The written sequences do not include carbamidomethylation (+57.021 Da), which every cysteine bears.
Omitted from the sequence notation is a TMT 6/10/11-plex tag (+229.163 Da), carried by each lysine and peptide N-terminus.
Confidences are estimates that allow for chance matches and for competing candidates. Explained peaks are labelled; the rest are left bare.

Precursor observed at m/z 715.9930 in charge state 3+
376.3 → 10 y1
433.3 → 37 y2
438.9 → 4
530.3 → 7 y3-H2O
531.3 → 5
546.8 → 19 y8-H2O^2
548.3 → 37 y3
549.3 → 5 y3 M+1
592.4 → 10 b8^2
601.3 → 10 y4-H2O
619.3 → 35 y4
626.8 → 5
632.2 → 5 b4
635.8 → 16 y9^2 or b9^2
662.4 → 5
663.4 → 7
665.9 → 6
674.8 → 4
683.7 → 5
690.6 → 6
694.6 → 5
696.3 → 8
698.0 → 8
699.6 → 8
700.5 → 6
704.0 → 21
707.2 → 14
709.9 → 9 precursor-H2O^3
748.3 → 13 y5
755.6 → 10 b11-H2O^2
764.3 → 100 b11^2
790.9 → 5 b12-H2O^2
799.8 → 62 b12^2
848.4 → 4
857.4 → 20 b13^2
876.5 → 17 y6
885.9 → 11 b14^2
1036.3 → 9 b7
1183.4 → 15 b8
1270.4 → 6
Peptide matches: {"SDAEDECFSQEADGK": "99%"}
Modifications: only the fixed ones
Elemental formula: C82[13C]8H138N20[15N]2O36S
Matched intensity: 78%
Bonds covered: 9 of 14
Protein's organism: Mus musculus
Residues the ladder does not order: S1-E4, D5-C7

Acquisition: Organism of origin: Mus musculus. The peptides come from proteins digested with trypsin. Method used for fragmentation: CID. MS2 resolution: low (0.5 m/z tolerance).